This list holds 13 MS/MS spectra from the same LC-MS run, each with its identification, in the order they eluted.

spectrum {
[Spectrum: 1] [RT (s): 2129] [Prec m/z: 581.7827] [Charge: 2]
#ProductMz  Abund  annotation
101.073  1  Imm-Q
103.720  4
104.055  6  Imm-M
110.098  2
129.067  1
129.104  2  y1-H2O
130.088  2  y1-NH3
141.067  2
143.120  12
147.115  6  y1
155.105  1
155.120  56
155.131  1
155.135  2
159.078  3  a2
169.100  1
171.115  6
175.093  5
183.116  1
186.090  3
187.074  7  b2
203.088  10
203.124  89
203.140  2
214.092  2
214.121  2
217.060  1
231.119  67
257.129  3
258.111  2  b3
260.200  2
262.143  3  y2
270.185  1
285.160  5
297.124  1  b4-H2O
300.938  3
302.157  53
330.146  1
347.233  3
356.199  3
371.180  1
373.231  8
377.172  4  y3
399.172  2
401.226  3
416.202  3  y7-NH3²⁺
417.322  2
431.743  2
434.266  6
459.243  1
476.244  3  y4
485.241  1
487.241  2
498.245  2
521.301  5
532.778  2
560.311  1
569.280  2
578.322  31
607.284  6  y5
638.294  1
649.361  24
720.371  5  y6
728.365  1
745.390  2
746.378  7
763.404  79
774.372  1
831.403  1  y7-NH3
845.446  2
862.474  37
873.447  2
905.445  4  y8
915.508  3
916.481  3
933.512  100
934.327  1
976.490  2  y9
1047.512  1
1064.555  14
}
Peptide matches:
#1 ADAGQIMVDDK (prob. 90%)
Molecular formula: C47H79N13O19S
Matched intensity: 8%
Probably mixed in: VMAVNAGSSSLK [z=2] - 231.119: b2; 260.200: y2; 302.157: b3; 347.233: y3; 401.226: b4; 434.266: y4; 521.301: y5; 578.322: y6; 649.361: y7; 763.404: y8; 862.474: y9; 933.512: y10; 1064.555: y11

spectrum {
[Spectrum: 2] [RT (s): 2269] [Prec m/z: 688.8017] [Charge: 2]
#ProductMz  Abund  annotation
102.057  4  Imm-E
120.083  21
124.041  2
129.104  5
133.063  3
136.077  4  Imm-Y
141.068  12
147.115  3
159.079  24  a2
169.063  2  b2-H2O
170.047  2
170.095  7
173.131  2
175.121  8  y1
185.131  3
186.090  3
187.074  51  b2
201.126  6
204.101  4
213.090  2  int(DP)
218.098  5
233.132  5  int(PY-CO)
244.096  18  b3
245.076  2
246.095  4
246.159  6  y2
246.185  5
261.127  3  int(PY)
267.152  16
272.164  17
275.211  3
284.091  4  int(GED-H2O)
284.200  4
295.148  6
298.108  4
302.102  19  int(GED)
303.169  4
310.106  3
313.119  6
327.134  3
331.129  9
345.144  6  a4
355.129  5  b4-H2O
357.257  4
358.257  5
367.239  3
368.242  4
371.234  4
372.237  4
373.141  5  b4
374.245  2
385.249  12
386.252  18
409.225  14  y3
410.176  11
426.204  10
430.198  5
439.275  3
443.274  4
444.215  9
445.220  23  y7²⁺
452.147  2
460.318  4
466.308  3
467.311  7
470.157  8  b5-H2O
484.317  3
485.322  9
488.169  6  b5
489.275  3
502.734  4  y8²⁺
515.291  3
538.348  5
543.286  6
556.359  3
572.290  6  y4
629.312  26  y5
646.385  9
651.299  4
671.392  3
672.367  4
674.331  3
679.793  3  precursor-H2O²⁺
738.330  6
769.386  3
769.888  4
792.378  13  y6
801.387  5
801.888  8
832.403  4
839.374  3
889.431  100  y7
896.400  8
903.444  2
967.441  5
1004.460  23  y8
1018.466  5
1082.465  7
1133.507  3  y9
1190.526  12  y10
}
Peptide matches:
#1 GEGEDPYGYYAR (prob. 99%)
Molecular formula: C61H81N15O22
Matched intensity: 51%
Probably mixed in: FFDAGTSGGM[Oxidation]SGAR [z=2] - 295.148: b2; 410.176: b3; 651.299: y7; 738.330: y8; 839.374: y9; 896.400: y10; 967.441: y11; 1082.465: y12

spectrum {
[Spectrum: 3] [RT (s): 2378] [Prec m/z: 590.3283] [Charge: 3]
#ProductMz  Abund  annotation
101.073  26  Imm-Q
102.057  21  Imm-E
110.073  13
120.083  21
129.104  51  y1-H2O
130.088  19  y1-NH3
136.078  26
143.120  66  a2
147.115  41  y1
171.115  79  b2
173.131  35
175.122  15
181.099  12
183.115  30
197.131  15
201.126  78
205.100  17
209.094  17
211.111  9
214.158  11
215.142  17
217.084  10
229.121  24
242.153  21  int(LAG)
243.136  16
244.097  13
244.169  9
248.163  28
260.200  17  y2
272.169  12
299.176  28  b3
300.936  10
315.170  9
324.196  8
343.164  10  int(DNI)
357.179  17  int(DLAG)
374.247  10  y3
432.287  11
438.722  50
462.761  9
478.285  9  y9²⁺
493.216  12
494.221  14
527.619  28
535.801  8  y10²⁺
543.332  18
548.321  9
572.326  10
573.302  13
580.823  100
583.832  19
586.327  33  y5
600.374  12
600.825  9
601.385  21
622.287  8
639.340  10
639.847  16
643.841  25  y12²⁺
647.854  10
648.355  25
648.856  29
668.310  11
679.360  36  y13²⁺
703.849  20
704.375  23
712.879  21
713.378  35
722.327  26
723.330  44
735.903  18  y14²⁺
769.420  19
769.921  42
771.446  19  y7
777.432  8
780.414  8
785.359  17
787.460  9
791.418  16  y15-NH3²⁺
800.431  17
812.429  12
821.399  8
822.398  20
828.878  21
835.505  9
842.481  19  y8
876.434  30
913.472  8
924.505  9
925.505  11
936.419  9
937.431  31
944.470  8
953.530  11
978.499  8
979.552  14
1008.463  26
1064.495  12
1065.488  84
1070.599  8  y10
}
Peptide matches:
#1 AVQLASEDLAGKPDNIK (prob. 99%)
Molecular formula: C76H129N21O27
Matched intensity: 28%

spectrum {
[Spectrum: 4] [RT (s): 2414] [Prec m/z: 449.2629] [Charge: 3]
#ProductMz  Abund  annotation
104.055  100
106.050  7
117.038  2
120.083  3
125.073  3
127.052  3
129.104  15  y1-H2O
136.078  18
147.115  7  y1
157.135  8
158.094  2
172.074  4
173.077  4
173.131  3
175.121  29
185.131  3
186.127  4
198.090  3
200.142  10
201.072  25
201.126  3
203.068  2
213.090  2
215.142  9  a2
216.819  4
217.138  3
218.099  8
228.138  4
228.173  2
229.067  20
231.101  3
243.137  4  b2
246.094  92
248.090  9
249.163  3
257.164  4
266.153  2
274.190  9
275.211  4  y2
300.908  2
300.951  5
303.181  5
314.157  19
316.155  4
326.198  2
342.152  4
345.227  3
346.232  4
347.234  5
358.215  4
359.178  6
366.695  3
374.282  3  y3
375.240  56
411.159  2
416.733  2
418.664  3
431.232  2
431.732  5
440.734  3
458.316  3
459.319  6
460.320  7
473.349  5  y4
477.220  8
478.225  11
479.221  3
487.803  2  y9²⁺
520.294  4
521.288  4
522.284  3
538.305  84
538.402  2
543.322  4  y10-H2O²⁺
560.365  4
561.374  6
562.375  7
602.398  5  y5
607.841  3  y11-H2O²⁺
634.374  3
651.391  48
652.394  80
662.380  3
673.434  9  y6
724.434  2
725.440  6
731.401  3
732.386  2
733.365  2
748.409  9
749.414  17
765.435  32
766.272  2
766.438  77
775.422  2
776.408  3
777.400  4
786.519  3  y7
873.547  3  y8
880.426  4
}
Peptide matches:
#1 IEETSLAEVVKK (prob. 90%)
Molecular formula: C59H104N14O21
Matched intensity: 7%
Species: Leuconostoc gelidum
Probably mixed in: MNIYTVR [z=2] - 175.121: y1; 246.094: b2; 274.190: y2; 359.178: b3; 375.240: y3; 538.305: y4; 651.391: y5; 765.435: y6

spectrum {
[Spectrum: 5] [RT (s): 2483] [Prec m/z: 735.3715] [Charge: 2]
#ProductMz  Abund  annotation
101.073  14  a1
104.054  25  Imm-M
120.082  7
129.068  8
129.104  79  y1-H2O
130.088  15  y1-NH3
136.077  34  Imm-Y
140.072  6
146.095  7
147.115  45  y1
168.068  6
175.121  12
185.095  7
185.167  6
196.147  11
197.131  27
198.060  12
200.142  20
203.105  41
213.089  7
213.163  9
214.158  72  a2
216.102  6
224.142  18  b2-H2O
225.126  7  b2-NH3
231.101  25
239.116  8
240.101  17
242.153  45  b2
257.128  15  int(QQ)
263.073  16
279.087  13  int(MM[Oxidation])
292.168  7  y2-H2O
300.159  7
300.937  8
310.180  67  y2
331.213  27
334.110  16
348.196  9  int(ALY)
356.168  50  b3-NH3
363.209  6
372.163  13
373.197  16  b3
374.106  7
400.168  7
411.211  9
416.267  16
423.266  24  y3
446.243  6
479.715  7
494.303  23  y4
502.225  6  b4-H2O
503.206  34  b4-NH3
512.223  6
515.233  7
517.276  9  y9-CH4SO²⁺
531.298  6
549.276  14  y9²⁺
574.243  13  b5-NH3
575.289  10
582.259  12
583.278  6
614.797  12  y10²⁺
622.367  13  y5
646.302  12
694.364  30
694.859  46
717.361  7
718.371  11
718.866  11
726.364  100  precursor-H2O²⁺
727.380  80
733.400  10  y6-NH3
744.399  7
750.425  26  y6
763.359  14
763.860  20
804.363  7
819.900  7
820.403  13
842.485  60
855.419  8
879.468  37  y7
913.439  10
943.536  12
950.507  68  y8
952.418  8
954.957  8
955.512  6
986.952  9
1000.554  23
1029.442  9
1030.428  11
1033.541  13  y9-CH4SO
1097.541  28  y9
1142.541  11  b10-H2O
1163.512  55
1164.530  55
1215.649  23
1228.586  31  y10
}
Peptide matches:
#1 QLMM[Oxidation]AEQQALYK (prob. 99%)
Molecular formula: C63H104N16O20S2
Matched intensity: 50%

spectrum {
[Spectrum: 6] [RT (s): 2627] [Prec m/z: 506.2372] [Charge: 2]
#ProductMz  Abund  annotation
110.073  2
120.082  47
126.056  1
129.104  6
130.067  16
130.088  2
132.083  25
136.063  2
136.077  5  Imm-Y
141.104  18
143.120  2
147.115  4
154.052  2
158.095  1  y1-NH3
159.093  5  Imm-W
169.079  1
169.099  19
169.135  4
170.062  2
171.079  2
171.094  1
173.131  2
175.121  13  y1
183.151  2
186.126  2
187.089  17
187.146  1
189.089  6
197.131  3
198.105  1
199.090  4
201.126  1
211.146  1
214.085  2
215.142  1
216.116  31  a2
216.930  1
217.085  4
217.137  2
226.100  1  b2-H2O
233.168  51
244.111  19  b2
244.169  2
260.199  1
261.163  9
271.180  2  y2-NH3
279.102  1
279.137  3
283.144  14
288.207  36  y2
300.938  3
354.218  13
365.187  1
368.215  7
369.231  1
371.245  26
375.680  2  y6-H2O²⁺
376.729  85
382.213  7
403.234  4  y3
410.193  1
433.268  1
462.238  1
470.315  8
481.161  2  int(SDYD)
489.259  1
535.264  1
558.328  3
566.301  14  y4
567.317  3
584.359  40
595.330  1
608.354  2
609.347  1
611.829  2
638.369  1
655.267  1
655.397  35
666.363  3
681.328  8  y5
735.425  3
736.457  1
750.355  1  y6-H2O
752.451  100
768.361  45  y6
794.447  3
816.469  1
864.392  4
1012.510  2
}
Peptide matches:
#1 GWSDYDLR (prob. 99%)
Molecular formula: C45H62N12O15
Matched intensity: 22%
Probably mixed in: FLPANVPVR [z=2] - 261.163: b2; 371.245: y3; 470.315: y4; 584.359: y5; 655.397: y6; 752.451: y7

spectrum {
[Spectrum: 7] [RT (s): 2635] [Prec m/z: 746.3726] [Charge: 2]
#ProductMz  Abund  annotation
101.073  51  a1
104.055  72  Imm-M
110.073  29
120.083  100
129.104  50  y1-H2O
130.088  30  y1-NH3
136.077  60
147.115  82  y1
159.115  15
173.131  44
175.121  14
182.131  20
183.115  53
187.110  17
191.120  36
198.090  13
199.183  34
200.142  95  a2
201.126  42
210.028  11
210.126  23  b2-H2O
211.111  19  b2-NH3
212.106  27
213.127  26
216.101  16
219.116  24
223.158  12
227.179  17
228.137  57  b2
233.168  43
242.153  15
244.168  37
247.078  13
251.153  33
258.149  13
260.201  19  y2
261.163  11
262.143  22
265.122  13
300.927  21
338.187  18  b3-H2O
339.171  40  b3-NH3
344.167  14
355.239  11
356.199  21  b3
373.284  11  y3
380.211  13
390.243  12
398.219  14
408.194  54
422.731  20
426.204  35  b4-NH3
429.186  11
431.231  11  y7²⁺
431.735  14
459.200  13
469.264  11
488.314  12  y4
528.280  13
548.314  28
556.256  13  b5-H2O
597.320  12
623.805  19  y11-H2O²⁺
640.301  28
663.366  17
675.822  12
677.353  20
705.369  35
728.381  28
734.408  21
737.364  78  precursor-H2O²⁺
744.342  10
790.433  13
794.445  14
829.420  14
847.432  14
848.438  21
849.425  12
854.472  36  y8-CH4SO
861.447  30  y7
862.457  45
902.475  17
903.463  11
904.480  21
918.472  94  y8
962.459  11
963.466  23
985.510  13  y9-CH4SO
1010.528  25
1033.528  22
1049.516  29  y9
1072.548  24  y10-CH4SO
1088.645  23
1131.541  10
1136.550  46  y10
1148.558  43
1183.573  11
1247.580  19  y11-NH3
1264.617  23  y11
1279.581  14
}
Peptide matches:
#1 QVQSMGPM[Oxidation]EDLLK (prob. 99%)
Molecular formula: C62H106N16O22S2
Matched intensity: 40%

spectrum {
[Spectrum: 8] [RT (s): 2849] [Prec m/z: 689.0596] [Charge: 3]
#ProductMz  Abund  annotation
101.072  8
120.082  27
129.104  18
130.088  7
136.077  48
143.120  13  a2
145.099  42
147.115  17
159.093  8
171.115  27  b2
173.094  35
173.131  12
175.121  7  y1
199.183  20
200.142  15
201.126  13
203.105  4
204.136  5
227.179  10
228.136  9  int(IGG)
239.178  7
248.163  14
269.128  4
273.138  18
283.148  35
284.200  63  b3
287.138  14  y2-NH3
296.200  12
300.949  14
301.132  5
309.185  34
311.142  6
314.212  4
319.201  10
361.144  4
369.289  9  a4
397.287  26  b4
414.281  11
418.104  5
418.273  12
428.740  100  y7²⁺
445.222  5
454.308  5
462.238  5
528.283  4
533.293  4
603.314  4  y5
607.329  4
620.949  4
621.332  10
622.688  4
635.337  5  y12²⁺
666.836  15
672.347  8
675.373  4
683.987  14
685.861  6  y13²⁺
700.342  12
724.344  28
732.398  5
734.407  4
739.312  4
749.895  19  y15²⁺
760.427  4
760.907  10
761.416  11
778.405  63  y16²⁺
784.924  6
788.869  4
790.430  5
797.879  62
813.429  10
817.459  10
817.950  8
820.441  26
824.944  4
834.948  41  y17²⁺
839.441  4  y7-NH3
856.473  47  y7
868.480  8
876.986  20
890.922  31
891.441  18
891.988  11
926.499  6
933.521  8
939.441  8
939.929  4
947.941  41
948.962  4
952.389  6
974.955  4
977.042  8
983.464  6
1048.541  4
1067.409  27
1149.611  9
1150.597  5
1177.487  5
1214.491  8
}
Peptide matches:
#1 AVIIIGGATGAIGDPRPTTER (prob. 99%)
Molecular formula: C89H153N27O29
Matched intensity: 31%

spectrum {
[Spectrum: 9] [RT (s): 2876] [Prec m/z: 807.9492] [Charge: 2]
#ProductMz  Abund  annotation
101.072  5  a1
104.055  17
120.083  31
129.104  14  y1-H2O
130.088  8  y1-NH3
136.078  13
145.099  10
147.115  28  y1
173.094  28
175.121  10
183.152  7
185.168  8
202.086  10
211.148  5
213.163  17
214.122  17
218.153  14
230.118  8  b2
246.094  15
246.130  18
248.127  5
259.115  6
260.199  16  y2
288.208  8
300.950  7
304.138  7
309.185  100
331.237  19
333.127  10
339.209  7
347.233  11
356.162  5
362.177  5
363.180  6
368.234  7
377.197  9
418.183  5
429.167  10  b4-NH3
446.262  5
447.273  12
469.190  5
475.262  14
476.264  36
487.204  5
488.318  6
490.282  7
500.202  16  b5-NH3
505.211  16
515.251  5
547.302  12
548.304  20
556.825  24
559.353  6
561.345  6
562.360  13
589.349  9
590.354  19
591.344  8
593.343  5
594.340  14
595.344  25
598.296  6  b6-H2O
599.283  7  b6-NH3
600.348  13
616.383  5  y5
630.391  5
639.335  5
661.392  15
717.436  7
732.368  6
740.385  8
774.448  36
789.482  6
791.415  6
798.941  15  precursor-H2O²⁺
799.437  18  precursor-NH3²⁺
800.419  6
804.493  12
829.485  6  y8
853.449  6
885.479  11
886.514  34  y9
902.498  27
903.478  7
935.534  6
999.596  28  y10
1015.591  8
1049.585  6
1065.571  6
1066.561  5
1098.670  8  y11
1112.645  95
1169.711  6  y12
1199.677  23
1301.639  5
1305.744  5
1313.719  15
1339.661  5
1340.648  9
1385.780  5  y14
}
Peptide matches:
#1 QTTDAVIGAAAVEQIK (prob. 99%)
Molecular formula: C69H119N19O25
Matched intensity: 18%
Probably mixed in: TAMNSPIQGSAADIIK [z=2] - 173.094: b2; 304.138: b3; 418.183: b4; 488.318: y4; 505.211: b5; 559.353: y5; 630.391: y6; 774.448: y8; 1015.591: y10; 1112.645: y11; 1199.677: y12; 1313.719: y13

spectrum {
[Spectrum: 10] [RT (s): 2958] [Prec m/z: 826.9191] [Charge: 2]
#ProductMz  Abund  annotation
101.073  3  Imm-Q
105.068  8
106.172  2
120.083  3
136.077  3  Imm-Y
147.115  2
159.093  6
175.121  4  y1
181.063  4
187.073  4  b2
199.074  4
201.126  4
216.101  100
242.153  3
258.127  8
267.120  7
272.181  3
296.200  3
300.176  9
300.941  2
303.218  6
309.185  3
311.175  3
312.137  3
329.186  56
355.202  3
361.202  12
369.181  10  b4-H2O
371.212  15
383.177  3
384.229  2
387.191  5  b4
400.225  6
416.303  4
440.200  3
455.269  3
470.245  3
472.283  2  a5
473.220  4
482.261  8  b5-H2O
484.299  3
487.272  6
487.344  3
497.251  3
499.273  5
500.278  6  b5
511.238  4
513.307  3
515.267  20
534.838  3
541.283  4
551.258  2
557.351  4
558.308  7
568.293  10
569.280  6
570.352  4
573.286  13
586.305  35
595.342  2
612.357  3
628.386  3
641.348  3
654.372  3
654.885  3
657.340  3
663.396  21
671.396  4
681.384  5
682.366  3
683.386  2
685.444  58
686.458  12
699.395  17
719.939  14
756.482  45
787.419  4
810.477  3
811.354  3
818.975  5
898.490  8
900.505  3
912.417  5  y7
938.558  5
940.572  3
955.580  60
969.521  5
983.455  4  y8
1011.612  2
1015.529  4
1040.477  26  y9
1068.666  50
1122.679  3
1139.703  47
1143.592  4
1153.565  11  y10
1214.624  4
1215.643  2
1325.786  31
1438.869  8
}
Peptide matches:
#1 GEISLIGATTQDEYR (prob. 90%)
Molecular formula: C70H113N19O27
Matched intensity: 9%
Species: Leuconostoc gelidum
Probably mixed in: SQIWALQAAPTALRK [z=2] - 147.115: y1; 216.101: b2; 303.218: y2; 329.186: b3; 416.303: y3; 487.344: y4; 515.267: b4; 586.305: b5; 685.444: y6; 699.395: b6; 756.482: y7; 898.490: b8; 955.580: y9; 969.521: b9; 1068.666: y10; 1139.703: y11; 1325.786: y12; 1438.869: y13

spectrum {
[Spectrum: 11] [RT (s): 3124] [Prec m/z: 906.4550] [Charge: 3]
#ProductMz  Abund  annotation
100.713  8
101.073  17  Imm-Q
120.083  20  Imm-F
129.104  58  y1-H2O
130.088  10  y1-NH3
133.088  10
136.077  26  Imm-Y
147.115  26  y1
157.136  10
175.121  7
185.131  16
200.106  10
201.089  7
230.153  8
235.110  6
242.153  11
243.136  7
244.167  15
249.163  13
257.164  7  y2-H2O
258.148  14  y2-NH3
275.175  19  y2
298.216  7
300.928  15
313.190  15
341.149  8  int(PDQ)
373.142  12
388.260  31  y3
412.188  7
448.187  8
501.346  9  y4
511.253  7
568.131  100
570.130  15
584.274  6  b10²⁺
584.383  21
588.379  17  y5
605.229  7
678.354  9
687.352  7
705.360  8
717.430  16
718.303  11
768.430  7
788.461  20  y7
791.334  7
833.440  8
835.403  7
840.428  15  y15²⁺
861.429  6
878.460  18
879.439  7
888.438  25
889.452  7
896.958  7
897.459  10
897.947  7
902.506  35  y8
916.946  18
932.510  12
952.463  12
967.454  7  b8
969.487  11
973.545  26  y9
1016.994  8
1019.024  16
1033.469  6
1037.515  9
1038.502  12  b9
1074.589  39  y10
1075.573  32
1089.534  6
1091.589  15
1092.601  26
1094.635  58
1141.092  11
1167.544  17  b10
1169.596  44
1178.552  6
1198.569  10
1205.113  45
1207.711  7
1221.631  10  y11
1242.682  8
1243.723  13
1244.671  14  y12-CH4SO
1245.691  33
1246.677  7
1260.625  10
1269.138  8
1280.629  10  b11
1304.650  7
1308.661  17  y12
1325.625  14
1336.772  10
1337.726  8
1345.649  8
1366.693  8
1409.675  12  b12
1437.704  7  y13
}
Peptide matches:
#1 FTKPDQSYAELESM[Oxidation]TANAESILQK (prob. 90%)
Molecular formula: C117H185N29O43S
Matched intensity: 34%

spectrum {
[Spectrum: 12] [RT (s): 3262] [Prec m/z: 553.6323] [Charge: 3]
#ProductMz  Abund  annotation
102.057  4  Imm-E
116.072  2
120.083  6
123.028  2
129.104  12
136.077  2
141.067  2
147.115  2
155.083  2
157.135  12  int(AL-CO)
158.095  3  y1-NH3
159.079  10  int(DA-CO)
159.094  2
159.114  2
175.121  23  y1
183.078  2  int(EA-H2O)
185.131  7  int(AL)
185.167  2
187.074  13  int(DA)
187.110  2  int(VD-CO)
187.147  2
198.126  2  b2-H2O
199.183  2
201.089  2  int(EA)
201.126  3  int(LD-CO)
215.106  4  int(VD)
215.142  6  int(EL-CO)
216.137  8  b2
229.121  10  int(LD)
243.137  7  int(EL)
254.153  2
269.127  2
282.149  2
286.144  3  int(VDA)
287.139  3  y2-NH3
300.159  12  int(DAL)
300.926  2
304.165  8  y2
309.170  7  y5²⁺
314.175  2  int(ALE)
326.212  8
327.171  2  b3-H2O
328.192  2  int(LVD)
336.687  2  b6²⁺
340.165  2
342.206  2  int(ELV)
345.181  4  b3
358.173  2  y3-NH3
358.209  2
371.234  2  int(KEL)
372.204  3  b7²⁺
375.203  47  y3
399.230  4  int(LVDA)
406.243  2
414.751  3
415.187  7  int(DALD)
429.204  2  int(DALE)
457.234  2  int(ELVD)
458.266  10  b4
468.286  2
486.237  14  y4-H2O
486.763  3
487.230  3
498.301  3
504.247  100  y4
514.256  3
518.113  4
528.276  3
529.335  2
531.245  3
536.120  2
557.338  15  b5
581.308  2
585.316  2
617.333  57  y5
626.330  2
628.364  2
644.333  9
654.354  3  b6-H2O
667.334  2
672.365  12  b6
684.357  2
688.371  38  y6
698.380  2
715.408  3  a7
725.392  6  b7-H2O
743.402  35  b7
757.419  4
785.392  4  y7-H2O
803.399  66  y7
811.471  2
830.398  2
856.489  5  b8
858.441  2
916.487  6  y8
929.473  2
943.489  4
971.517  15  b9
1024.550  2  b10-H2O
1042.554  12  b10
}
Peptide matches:
#1 SKELVDALDALEAER (prob. 99%)
Molecular formula: C70H119N19O27
Matched intensity: 83%

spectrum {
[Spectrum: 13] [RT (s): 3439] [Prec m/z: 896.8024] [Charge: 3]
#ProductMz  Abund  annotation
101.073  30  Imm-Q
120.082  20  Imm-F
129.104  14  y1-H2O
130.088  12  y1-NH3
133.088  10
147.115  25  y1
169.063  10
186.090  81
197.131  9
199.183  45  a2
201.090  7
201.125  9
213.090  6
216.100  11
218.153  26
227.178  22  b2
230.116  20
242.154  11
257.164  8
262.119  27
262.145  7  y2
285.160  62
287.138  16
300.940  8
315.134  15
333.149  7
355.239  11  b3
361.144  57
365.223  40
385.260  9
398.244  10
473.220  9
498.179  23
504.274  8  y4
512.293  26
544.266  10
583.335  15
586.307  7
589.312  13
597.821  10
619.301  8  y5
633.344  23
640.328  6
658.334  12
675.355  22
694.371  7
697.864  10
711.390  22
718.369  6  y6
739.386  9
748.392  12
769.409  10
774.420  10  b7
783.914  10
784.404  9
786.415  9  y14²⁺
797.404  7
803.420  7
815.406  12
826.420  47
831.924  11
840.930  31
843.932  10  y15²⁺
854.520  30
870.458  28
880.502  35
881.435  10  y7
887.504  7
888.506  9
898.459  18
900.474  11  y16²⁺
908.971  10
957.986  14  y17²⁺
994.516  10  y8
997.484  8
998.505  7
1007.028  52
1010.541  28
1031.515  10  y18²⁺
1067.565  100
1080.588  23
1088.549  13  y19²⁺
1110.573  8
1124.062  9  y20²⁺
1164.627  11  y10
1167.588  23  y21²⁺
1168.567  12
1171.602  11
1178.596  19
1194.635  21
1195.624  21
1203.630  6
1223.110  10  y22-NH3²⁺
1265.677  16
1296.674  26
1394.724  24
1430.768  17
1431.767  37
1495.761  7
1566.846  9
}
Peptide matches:
#1 LLQSANFDIDAAQHGIIYVDEIDK (prob. 99%)
Molecular formula: C120H186N30O40
Matched intensity: 20%

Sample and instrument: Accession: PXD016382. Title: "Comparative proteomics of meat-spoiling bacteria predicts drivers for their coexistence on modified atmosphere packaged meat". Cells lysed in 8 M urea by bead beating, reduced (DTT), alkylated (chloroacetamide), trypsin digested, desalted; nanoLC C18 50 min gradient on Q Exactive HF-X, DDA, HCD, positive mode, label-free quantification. The sample: material: bacterial cells; medium: meat simulation medium; time: exponential growth phase. The proteins underwent trypsin digestion. These are HCD spectra acquired on Q Exactive HF-X.